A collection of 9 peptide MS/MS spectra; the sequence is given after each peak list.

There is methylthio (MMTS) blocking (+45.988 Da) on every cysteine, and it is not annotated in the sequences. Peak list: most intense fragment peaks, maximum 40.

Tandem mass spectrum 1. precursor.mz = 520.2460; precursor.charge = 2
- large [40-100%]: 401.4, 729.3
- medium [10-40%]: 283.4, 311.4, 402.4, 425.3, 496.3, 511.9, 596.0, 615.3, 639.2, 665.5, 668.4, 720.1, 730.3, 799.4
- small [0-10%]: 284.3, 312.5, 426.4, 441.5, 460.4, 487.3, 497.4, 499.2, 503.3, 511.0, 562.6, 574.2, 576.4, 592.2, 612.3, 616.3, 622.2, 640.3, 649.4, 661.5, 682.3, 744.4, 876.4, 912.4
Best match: YFNVDPER, 98%
Annotated peaks:
729.3  y6
401.4  y3
283.4  a2
730.3  y6 isotope
615.3  y5
311.4  b2
425.3  b3
639.2  b5
496.3  a4
402.4  y3 isotope
616.3  y5 isotope
640.3  b5 isotope
876.4  y7
426.4  b3 isotope
622.2  b5-NH3
499.2  y4-NH3

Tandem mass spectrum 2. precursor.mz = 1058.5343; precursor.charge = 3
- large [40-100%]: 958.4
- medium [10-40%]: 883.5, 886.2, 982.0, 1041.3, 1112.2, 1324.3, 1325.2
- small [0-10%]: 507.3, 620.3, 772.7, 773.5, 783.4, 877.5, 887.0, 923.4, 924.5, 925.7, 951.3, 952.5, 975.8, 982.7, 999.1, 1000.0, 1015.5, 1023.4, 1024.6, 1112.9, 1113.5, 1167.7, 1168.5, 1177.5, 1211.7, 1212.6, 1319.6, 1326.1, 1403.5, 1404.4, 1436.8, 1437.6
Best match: MVAPQPQAQPEPEPEPKPAEVPPAAQPASGK, 90%
Annotated peaks:
958.4  y28^3+
1324.3  y26^2+
982.0  y29^3+
883.5  y26^3+
1112.2  y22^2+
886.2  y18^2+
999.1  y20^2+
1436.8  y28^2+
923.4  y10
1211.7  y24^2+
1177.5  b11
951.3  b9
772.7  y16^2+
952.5  b9 isotope
924.5  y10 isotope
1319.6  y14
1403.5  b13

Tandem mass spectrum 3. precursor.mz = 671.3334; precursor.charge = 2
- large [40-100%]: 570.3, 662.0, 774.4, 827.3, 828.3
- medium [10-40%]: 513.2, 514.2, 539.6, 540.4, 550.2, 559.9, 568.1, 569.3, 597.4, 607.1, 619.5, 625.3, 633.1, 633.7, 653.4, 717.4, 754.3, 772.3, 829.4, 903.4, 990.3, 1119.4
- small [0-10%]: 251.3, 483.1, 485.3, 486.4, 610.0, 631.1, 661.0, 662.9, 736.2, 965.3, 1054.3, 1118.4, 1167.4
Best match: GFFSEGFPNALR, 99%
Annotated peaks:
570.3  y5
774.4  y7
662.0  precursor-H2O^2+
772.3  b7
754.3  b7-H2O
717.4  y6
569.3  y10^2+
550.2  b5-H2O
568.1  b5
903.4  y8
625.3  b6
1167.4  b11
965.3  b9-H2O

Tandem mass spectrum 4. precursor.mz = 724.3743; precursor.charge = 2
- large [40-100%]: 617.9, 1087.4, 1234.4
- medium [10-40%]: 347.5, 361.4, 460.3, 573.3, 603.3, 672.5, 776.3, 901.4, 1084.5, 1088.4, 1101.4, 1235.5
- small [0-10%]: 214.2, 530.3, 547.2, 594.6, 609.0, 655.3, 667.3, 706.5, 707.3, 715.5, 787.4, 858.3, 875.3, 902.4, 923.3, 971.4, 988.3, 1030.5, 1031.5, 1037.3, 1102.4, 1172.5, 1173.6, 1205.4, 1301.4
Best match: NVFGENDVLIAEK, 99%
Annotated peaks:
617.9  y11^2+
1234.4  y11
1087.4  y10
1235.5  y11 isotope
901.4  y8
1101.4  b10
361.4  b3
1088.4  y10 isotope
460.3  y4
776.3  b7
672.5  y6
573.3  y5
1084.5  b10-NH3
1102.4  b10 isotope
715.5  precursor-H2O^2+
1030.5  y9
971.4  b9-NH3
988.3  b9
1301.4  b12
667.3  y12^2+
875.3  b8
902.4  y8 isotope
655.3  y6-NH3
787.4  y7
858.3  b8-NH3
1172.5  b11
214.2  b2
547.2  b5
1173.6  b11 isotope
1031.5  y9 isotope
530.3  b5-NH3

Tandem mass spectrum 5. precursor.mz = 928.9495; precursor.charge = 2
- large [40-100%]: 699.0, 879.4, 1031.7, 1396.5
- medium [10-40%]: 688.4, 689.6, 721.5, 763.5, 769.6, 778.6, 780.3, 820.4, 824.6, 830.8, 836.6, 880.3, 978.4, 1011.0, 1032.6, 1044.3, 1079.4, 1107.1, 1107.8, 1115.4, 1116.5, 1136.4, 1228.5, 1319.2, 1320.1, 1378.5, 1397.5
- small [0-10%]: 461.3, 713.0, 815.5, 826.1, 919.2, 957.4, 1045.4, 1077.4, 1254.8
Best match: ALFEPYGTVVECDIVR, 99%
Annotated peaks:
1396.5  y12
699.0  y12^2+
879.4  y7 or b8
1397.5  y12 isotope
978.4  y8 or b9
780.3  y6
1136.4  y10
763.5  y13^2+
1079.4  y9
1077.4  b10

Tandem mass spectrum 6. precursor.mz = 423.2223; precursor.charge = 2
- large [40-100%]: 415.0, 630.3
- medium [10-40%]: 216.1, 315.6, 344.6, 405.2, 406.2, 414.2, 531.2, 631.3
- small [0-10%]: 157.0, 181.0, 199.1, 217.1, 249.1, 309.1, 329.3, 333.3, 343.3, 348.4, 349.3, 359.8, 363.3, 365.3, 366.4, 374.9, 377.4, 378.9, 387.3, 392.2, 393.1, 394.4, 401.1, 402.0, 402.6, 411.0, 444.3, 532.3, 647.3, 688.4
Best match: SQVEPASK, 85%
Annotated peaks:
630.3  y6
415.0  precursor-NH3^2+
216.1  b2
414.2  precursor-H2O^2+
531.2  y5
631.3  y6 isotope
315.6  y6^2+
532.3  y5 isotope
199.1  b2-NH3
444.3  b4

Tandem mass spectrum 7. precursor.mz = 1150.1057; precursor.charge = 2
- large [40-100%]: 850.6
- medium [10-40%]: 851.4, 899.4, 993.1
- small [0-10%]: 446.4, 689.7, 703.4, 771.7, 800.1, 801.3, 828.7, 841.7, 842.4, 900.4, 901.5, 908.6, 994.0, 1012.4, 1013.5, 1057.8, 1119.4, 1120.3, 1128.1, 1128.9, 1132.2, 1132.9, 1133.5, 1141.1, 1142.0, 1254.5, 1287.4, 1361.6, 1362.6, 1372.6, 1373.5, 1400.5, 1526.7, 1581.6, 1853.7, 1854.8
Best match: GQEVADTGYPIRIPVGAETLGR, 90%
Annotated peaks:
850.6  y16^2+
899.4  y9
993.1  y19^2+
1141.1  precursor-H2O^2+
1361.6  y13-NH3
1362.6  y13-NH3 isotope
900.4  y9 isotope
1012.4  y10
1854.8  b18 isotope
1853.7  b18
800.1  y15^2+
1400.5  b13
1287.4  b12
1013.5  y10 isotope

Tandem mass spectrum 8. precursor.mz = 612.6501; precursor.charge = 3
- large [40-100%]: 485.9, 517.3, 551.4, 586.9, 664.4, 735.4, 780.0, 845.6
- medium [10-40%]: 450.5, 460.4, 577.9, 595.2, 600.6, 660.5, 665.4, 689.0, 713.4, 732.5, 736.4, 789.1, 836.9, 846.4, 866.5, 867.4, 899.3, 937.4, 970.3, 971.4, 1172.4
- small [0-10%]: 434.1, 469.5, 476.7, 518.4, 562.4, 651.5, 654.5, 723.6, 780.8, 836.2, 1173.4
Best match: QVDWALGEAMAFGSLLK, 99%
Annotated peaks:
586.9  b11^2+
845.6  b16^2+
664.4  y6
735.4  y7
551.4  b10^2+
517.3  y5
780.0  b15-H2O^2+
485.9  b9^2+
460.4  y4
970.3  b9
689.0  b13^2+
866.5  y8
665.4  y6 isotope
789.1  b15^2+
660.5  b12^2+
713.4  b6
577.9  b11-H2O^2+
736.4  y7 isotope
899.3  b8
450.5  b8^2+
1172.4  b11
971.4  b9 isotope
867.4  y8 isotope
937.4  y9
732.5  b14^2+
562.4  y11^2+
469.5  y9^2+
518.4  y5 isotope
654.5  y13^2+
434.1  y8^2+
651.5  b12-H2O^2+
476.7  b9-H2O^2+
1173.4  b11 isotope
723.6  b14-H2O^2+

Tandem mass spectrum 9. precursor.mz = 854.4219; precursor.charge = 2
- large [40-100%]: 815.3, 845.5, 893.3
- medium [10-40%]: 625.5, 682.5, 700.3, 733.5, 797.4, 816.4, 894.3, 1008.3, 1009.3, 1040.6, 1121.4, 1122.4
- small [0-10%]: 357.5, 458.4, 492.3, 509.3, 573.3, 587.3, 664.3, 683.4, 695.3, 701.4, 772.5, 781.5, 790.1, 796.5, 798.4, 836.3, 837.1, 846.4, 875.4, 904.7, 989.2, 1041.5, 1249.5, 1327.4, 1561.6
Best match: EITDKLDPTGEQYAK, 99%
Annotated peaks:
893.3  y8
845.5  precursor-H2O^2+
815.3  b7
1008.3  y9
797.4  b7-H2O
1121.4  y10
625.5  y11^2+
682.5  b6-H2O
700.3  b6
733.5  y13^2+
1009.3  y9 isotope
816.4  b7 isotope
1122.4  y10 isotope
790.1  y14^2+
509.3  y4
695.3  y6
664.3  b12^2+
1249.5  y11
875.4  y8-H2O
587.3  b5
1327.4  b12
1561.6  b14
492.3  y4-NH3
796.5  y7
701.4  b6 isotope

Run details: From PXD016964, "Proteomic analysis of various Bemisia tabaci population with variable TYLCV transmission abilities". Origin (species): Bemisia tabaci. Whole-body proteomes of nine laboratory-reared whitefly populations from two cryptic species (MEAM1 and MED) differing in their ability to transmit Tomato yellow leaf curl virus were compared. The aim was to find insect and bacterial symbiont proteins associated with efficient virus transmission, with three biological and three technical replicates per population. Sample conditions: material: whole adult insects; medium: cotton seedlings. Protease for the digest: trypsin. Mass spectrometer used: LTQ Orbitrap Velos. The fragment scans are low resolution (about ±0.5 m/z).